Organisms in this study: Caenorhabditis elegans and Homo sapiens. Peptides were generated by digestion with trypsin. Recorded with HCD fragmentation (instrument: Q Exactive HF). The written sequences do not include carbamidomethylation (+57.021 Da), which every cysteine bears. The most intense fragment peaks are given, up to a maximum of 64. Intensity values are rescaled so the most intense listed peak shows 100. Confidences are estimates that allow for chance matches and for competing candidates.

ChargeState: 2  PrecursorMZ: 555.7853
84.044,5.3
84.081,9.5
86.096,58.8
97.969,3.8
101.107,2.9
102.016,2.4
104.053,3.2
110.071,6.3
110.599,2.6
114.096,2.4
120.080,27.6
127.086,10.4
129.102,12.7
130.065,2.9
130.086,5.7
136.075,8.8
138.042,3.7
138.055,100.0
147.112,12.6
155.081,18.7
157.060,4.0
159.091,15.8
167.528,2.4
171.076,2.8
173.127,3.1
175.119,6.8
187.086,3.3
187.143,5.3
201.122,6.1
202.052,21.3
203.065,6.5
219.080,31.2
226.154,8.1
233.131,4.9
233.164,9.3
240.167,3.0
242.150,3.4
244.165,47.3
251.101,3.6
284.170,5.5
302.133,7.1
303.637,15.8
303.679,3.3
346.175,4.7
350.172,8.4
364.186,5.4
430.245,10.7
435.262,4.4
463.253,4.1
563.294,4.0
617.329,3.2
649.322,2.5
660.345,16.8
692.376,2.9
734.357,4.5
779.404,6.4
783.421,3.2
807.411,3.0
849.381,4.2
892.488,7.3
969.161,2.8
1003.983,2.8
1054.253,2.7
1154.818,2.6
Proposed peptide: AM[Oxidation]LSYVWPK (prob. 99%)
PTMs: oxidation on M2 | Formula: C53H79N11O13S | Calculated monoisotopic mass: 1109.5580 Da | Error: -1.7 ppm | Matched intensity: 46% | Backbone bonds with an ion: 6 of 8 | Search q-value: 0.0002 | From protein: Iron-sulfur clusters transporter ABCB7, mitochondrial (ABCB7, O75027) | Taxon: Homo sapiens
Interpreted peaks:
- 147.112: y1
- 244.165: y2
- 430.245: y3
- 692.376: y5
- 779.404: y6
- 892.488: y7
- 219.080: b2
- 129.102: y1-H2O
- 130.086: y1-NH3
- 226.154: y2-H2O
- 155.081: b2-CH4SO
- 617.329: b6-CH4SO
- 346.175: internal LSY-H2O
- 350.172: internal SYV
- 364.186: internal LSY
- 463.253: internal LSYV
- 84.081: imm(K-NH3)
- 86.096: imm(L/I)
- 101.107: imm(K)
- 104.053: imm(M)
- 136.075: imm(Y)
- 159.091: imm(W)